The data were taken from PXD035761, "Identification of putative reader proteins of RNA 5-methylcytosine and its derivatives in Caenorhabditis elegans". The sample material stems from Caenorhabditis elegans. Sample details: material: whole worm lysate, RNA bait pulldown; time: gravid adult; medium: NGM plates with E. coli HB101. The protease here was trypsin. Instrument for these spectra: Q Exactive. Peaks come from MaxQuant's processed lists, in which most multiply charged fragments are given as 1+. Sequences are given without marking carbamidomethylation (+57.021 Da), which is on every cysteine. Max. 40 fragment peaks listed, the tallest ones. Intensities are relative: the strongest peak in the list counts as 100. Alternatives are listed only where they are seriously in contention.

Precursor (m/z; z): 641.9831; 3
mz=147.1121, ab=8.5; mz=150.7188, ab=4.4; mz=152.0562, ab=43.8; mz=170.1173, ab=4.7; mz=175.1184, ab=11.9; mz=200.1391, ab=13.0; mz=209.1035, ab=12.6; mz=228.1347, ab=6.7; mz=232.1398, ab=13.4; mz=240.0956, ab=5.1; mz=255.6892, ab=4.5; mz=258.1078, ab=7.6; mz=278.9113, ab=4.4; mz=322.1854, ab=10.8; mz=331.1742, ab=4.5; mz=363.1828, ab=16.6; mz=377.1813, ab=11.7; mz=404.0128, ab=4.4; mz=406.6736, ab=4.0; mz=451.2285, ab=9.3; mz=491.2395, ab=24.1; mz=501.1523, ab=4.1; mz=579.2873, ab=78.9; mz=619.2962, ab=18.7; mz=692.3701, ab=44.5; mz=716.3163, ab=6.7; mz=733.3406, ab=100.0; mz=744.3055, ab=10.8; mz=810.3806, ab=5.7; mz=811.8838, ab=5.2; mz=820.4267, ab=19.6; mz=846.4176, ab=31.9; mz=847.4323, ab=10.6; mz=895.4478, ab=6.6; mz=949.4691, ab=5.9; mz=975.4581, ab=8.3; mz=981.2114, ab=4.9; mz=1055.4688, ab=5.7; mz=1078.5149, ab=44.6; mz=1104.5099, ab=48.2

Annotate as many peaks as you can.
{"175.1184": "y1", "200.1391": "internal IN-CO", "209.1035": "b2", "228.1347": "internal IN", "232.1398": "y2", "240.0956": "internal EQ-H2O", "258.1078": "internal EQ", "322.1854": "b3", "363.1828": "y3", "451.2285": "b4", "491.2395": "y4", "579.2873": "b5", "619.2962": "y5", "692.3701": "b6", "716.3163": "y6-NH3", "733.3406": "y6", "820.4267": "b7", "846.4176": "y7", "949.4691": "b8", "975.4581": "y8", "1078.5149": "b9", "1104.5099": "y9"}

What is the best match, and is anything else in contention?
  AHLEQIQEEINQQMGR	0.99